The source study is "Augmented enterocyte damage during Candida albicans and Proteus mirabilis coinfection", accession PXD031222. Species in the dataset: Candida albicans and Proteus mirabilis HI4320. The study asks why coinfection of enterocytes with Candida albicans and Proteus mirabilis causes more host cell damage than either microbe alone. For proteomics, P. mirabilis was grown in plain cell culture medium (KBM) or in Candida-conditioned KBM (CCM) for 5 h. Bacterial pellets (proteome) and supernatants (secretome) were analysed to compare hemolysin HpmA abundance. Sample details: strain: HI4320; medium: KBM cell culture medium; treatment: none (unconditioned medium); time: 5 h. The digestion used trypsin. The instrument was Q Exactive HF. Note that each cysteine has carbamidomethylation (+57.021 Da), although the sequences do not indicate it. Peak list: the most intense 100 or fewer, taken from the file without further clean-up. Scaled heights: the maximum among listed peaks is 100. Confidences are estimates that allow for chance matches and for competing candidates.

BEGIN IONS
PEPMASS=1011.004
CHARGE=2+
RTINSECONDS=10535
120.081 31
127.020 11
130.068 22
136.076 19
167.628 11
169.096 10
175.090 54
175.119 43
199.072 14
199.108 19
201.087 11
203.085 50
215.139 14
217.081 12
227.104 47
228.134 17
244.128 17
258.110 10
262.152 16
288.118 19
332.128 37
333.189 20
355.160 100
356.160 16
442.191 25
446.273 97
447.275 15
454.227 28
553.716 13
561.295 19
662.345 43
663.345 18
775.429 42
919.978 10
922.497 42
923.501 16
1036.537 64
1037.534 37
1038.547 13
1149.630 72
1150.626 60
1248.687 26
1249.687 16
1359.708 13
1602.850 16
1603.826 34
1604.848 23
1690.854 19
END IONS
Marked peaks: 175.119: y1; 262.152: y2; 333.189: y3; 446.273: y4; 561.295: y5; 662.345: y6; 775.429: y7; 922.497: y8; 1036.537: y9; 1149.630: y10; 1248.687: y11; 1602.850: y14; 203.085: b2; 332.128: b3; 1359.708: y12-NH3; 175.090: a2; 199.072: ES-H2O internal; 199.108: PE-CO internal; 201.087: AE internal; 215.139: LT internal; 217.081: ES internal; 227.104: PE internal; 228.134: QV internal; 258.110: EQ internal; 288.118: AES internal; 355.160: PEQ internal; 442.191: SPEQ internal; 454.227: PEQV internal; 120.081: F immonium; 447.275: y4+i; 663.345: y6+i; 923.501: y8+i; 1037.534: y9+i; 1150.626: y10+i; 1249.687: y11+i
Top hit: MAESPEQVLNFLTDLASR, probability 99%
Modifications: none
Chemical formula: C87H141N23O30S
Monoisotopic mass: 2019.9935 Da
Matched intensity: 84%
Source protein: oligopeptidase A (prlC, B4F015)
Protein positions: 287-304
Protein's organism: Proteus mirabilis